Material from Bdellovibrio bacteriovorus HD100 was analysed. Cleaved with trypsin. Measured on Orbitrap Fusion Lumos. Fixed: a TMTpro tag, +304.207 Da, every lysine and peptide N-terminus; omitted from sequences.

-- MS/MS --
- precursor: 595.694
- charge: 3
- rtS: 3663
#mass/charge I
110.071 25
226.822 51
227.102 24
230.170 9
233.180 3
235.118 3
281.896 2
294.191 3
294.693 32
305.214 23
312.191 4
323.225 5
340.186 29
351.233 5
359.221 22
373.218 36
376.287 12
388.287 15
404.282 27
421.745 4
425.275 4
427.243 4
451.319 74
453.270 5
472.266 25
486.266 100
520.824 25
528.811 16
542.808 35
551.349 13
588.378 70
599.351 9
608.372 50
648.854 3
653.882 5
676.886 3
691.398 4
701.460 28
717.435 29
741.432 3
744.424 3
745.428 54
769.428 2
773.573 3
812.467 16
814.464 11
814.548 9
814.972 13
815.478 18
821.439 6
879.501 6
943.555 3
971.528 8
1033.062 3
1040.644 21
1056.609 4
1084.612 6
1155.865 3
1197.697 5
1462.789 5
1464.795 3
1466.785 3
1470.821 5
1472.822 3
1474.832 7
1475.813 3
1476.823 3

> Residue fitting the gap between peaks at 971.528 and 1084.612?
Subtraction gives 113.084, which matches the residue mass of leucine or isoleucine (L/I) (113.084).

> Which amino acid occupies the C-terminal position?
Lysine, K.

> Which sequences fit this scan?
VFGHPELLHK
How sure: 0.99
Alternatives: none close

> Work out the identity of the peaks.
110.071 imm. H, 227.102 internal-PE, 235.118 internal-HP, 294.693 y2^2, 305.214 whole tag, 340.186 internal-PEL, 351.233 y3^2, 373.218 b4^2, 376.287 a1, 404.282 b1, 421.745 b5^2, 451.319 y1, 453.270 internal-PELL, 486.266 b6^2, 520.824 y6^2, 542.808 b7^2, 551.349 b2, 588.378 y2, 599.351 b8^2, 608.372 b3, 691.398 y9^2, 701.460 y3, 717.435 a4, 745.428 b4, 814.548 y4, 971.528 b6, 1040.644 y6, 1056.609 a7, 1084.612 b7, 1197.697 b8

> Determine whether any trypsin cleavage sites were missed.
No.